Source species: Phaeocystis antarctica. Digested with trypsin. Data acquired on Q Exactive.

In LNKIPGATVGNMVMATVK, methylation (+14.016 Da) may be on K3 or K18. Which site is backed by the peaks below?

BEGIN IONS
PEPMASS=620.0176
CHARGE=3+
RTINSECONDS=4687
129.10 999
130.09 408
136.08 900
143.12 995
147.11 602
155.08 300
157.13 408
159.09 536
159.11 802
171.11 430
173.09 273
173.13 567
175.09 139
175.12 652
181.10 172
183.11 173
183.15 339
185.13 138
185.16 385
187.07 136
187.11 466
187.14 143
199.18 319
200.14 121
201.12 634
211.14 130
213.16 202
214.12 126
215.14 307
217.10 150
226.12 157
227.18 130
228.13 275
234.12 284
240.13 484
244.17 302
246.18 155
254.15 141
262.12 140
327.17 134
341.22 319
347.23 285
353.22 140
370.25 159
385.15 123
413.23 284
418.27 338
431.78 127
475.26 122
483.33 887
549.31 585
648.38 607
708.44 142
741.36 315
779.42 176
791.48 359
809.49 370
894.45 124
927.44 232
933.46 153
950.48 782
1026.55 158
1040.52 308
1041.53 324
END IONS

Compatible with b4 at 483.33, y6 at 648.38 and y9 at 950.48: K3. Not compatible: K18. Site: K3. Peptide: LNK[Methyl]IPGATVGNMVMATVK.

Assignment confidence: 90%
Peak annotations: {"y1-H2O": 129.10, "y1-NH3": 130.09, "y1": 147.11, "a2": 200.14, "y4-NH3++": 201.12, "int(PGA)": 226.12, "b2": 228.13, "y2": 246.18, "int(PGAT)": 327.17, "y3": 347.23, "b3-NH3": 353.22, "b3": 370.25, "y4": 418.27, "b4": 483.33, "y5": 549.31, "y6": 648.38, "b7": 708.44, "y7": 779.42, "b8-H2O": 791.48, "b8": 809.49, "y9-NH3": 933.46, "y9": 950.48}